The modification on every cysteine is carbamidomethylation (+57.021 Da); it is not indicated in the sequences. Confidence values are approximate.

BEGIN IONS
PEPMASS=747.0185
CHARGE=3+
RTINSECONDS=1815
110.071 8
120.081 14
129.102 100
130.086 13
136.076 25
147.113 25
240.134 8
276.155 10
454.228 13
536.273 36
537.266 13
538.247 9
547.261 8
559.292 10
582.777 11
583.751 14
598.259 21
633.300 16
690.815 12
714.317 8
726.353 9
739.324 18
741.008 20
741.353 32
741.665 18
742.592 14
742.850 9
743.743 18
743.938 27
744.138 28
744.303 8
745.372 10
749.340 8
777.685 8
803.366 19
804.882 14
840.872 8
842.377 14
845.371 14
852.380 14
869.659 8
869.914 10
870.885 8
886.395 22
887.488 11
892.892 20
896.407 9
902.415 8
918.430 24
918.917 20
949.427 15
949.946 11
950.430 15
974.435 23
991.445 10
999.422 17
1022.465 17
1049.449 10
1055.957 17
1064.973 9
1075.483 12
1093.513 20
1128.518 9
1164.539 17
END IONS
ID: KLGEMWNN(+0.98)TAADDKQPYEK
Reliability: 90%
Not ruled out: KLGEMWN(+0.98)NTAADDKQPYEK [5%]
Localization is not certain.
Modifications: deamidation on N8
Elemental formula: C97H147N25O34S
Monoisotopic mass: 2238.0263 Da
Share of listed intensity explained: 52%
Backbone bonds with an ion: 13 of 18
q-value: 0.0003
From protein: High mobility group protein B1 (Hmgb1, P63158)
Position in protein: 128-146
Protein's organism: Mus musculus
Stretches of unproven order: G3-M5, D13-Q15, P16-Y17
Peak identities for the leading candidate:
y1-H2O+: 129.102
y4+: 536.273
parent-NH3+++: 741.353
imm. Y: 136.076
y1+: 147.113
b8+: 974.435
parent-H2O+++: 741.008
y9+: 1093.513
y13-NH3++: 739.324
y18++: 1055.957
y8+: 1022.465
y17++: 999.422
y10+: 1164.539
y11++: 633.300
b15++: 852.380
b7-NH3+: 842.377
y1-NH3+: 130.086
y7++: 454.228
y12++: 690.815
b9+: 1075.483
y10++: 582.777
b5+: 559.292
b6+: 745.372
y2+: 276.155
b10-H2O+: 1128.518
b9++: 538.247
y9++: 547.261
y14++: 840.872

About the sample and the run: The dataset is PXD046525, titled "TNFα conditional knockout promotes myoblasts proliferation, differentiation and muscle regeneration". The sample originates from Mus musculus. Sample conditions: material: primary myoblasts; genotype: floxed control (Tnf flox); time: 2 days differentiation; extract: nuclear protein fraction. Proteolysis: trypsin. Instrument used: Orbitrap Exploris 480. Fragmentation used: HCD.